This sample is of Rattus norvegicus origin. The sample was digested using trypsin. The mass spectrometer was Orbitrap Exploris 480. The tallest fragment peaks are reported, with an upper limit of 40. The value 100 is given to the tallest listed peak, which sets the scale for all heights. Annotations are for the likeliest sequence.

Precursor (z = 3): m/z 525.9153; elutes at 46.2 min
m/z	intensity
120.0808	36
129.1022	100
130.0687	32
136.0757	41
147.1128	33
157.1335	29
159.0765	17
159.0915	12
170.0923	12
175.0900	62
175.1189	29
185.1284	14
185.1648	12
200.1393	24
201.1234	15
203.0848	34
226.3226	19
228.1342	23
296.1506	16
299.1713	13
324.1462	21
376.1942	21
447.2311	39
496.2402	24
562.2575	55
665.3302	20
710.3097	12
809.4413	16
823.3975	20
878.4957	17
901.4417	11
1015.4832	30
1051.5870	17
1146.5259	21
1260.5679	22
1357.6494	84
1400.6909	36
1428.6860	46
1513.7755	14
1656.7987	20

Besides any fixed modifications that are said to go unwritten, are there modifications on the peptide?
Modifications to report: none.

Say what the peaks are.
147.1128 (y1 +K) | 496.2402 (y4 +GYE) | 901.4417 (y7 +NYK) | 1015.4832 (y8 +N) | 1146.5259 (y9 +M) | 1260.5679 (y10 +N) | 203.0848 (b2 +MA) | 129.1022 (y1-H2O) | 130.0687 (y2-NH3²⁺) | 175.0900 (a2) | 299.1713 (internal-ALN) | 136.0757 (imm(Y))

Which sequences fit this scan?
- MALNMNNYKGYEK (99%)
Probable second peptide in the scan: WREEQTERLEALDANSR (4+, m/z 526.51): 175.1189 (y1) | 376.1942 (y3) | 447.2311 (y4) | 562.2575 (y5) | 1357.6494 (b10) | 1428.6860 (b11) | 1656.7987 (b13)